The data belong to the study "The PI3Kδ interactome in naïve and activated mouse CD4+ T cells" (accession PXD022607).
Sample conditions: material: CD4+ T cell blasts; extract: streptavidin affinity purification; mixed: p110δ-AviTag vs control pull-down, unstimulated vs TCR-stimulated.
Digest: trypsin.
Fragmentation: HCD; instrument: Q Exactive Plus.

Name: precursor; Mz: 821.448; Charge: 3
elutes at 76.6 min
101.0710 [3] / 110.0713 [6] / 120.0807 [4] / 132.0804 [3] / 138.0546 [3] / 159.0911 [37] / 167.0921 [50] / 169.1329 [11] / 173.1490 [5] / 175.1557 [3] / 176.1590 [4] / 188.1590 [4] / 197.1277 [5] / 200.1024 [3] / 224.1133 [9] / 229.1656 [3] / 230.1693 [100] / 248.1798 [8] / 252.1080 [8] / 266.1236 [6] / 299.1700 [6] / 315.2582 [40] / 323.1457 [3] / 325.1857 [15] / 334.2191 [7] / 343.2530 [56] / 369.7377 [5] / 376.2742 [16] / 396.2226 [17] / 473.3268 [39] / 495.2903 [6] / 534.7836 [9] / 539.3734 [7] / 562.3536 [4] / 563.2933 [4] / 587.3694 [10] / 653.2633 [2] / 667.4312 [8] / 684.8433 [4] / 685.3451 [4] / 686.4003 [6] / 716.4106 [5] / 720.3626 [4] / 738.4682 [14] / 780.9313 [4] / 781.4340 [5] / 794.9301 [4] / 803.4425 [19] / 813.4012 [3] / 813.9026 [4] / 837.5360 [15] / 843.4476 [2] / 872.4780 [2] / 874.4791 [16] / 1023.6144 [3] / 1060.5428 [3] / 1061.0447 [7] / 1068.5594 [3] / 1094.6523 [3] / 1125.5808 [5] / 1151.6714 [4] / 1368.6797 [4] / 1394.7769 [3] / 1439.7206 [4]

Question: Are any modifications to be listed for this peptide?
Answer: Yes, the peptide is modified: a TMT 6/10/11-plex tag on the N-terminus, carbamidomethylation on H12 and a TMT 6/10/11-plex tag on K18.

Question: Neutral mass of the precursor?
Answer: Taking the proton mass 1.00728 off the m/z and then multiplying by 3 gives 2461.322 Da.

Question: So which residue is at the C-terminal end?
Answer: The residue is lysine (K).

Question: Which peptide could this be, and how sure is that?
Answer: [TMT6plex]-IPVQAVWAGWGH[Carbamidomethyl]ASENPK[TMT6plex]
Posterior probability: 90%

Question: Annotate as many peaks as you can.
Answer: 230.1693 [cleaved tag]; 343.2530 [b1]; 315.2582 [a1]; 473.3268 [y2]; 159.0911 [imm. W]; 803.4425 [y5]; 396.2226 [int. PVQA]; 874.4791 [y6]; 376.2742 [y1]; 837.5360 [b6]; 325.1857 [int. PVQ]; 738.4682 [b5]; 169.1329 [int. PV-CO]; 587.3694 [y3]; 224.1133 [int. GH[Carbamidomethyl]-CO]; 534.7836 [y7++]; 667.4312 [b4]; 252.1080 [int. GH[Carbamidomethyl]]; 1061.0447 [y17++ isotope]; 539.3734 [b3]; 495.2903 [int. PVQAV]; 110.0713 [imm. H]; 266.1236 [int. H[Carbamidomethyl]A]; 299.1700 [int. VQA]; 197.1277 [int. PV]; 1125.5808 [y8]; 716.4106 [y4]; 563.2933 [y8++]; 1151.6714 [b9]; 685.3451 [y10++ isotope]; 1368.6797 [y10]; 720.3626 [y11++]; 684.8433 [y10++]; 813.9026 [y12++ isotope]; 794.9301 [b12++]; 1439.7206 [y11]; 1394.7769 [b11]; 1068.5594 [y7]; 1060.5428 [y17++]; 200.1024 [int. QA]; 1094.6523 [b8]; 101.0710 [imm. Q]; 813.4012 [y12++]; 1023.6144 [b7]; 323.1457 [int. GH[Carbamidomethyl]A]